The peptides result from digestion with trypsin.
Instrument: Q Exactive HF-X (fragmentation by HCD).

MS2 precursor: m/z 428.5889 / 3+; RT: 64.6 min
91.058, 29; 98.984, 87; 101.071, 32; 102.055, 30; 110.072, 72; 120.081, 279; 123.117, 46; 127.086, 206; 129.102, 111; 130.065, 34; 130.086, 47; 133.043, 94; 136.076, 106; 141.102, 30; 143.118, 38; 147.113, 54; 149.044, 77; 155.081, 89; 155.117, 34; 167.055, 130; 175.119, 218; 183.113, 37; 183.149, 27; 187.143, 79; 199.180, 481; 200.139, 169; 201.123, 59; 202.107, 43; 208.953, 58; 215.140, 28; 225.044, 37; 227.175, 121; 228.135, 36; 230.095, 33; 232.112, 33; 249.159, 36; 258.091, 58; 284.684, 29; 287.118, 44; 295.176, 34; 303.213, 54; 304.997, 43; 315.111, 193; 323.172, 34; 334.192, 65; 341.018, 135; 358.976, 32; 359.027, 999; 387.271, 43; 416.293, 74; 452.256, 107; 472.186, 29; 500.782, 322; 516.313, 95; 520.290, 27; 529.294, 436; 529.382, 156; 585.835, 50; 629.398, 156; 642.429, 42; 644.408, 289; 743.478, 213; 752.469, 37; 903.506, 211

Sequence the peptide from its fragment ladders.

For precursor m/z 428.5889 and charge 3+: neutral mass 1282.745 Da.

y series (read from the C-terminus; start 19.018, water plus a proton):
y1 175.119: +156.101 = R
y2 303.213: +128.094 = K
y3 416.293: +113.080 = L/I
y4 529.382: +113.089 = L/I
y5 644.408: +115.026 = D
y6 743.478: +99.070 = V
y7 903.506: +160.028 = C(+57.02)
MH+ - last y ion: 380.25 = a gap that this step does not resolve

What the steps support is <gap 380.25>C(cam)VDLLKR; they leave the rest open. Mass does not tell L from I, so L stands for either.

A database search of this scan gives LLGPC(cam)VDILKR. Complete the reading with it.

LLGP weighs 380.242, for the gap of 380.25.
The whole peptide comes to 1282.743 Da, against 1282.745 measured.

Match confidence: 99%
Peak annotations: 175.12 = y1, 303.21 = y2, 416.29 = y3, 529.38 = y4, 644.41 = y5, 743.48 = y6, 903.51 = y7, 452.26 = y7^2, 500.78 = y8^2, 334.19 = y8^3, 529.29 = y9^2, 585.84 = y10^2, 227.18 = b2, 200.14 = y3-17^2, 520.29 = y9-18^2, 199.18 = a2, 127.09 = internal GP-28, 155.08 = internal GP, 230.10 = internal PC(cam)-28, 258.09 = internal PC(cam), 315.11 = internal GPC(cam), 472.19 = internal PC(cam)VD, 133.04 = C(cam) immonium